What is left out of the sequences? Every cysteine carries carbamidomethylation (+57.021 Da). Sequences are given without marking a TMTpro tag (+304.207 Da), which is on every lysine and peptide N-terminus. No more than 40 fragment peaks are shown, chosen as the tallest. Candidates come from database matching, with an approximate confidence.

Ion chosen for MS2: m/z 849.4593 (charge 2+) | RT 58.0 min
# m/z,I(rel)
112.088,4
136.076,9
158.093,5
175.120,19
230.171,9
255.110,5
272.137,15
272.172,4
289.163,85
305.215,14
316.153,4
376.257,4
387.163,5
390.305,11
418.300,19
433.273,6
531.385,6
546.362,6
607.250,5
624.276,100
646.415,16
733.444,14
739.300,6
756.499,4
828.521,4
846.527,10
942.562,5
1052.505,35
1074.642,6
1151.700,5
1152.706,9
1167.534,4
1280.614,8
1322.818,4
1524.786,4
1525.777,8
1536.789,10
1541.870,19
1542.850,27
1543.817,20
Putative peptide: ILDSLLDGYDNR
Assignment confidence: very high, 99%
PTMs: only the fixed ones | Calculated monoisotopic mass: 1696.8957 Da | Intensity explained: 73% | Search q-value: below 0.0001 | Protein: Gamma-aminobutyric acid receptor subunit alpha-4 (Gabra4, Q9D6F4) | Protein positions: 51-62 | Taxon: Mus musculus
Fragment annotation:
R-NH3 immonium 112.088
Y immonium 136.076
y1-NH3 158.093
y1 175.120
y2-NH3 272.137
y2 289.163
cleaved tag 305.215
internal LDS 316.153
y3-NH3 387.163
a1 390.305
b1 418.300
b2 531.385
y5-NH3 607.250
y5 624.276
b3 646.415
b4 733.444
y6 739.300
b5-H2O 828.521
b5 846.527
y9 1052.505
b7 1074.642
y10 1167.534
y11 1280.614

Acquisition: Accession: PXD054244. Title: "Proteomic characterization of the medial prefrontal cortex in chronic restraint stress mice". The biological source of the sample is Mus musculus. Cleavage enzyme: trypsin. MS used: Orbitrap Fusion Lumos.